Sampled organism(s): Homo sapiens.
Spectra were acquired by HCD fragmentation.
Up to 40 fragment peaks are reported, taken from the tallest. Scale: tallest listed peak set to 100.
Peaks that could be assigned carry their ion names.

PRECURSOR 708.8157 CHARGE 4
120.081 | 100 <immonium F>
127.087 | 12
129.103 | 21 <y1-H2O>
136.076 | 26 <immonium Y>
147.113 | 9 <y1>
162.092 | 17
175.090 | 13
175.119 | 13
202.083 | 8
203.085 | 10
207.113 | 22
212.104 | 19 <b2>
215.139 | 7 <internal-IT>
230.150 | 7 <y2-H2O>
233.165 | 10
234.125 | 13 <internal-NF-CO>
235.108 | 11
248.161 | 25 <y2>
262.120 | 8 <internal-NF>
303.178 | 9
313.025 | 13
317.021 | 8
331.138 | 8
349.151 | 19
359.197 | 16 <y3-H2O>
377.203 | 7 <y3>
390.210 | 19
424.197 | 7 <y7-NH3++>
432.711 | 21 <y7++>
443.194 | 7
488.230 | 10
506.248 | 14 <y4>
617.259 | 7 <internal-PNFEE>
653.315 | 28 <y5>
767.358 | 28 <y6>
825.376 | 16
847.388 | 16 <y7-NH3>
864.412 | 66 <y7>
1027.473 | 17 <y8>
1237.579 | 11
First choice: NPMSKQEAERITC(+57.02)MEYPNFEETK
Confidence: very likely, 90%
Close rivals: none found
PTMs: carbamidomethylation on C13; Share of listed intensity explained: 66%; Cleavages seen: 9 of 22; Protein match: G-protein coupled receptor 183 (GPR183, P32249); Residues: 169-191; Taxon: Homo sapiens; Precursor neutral mass: 2831.234 Da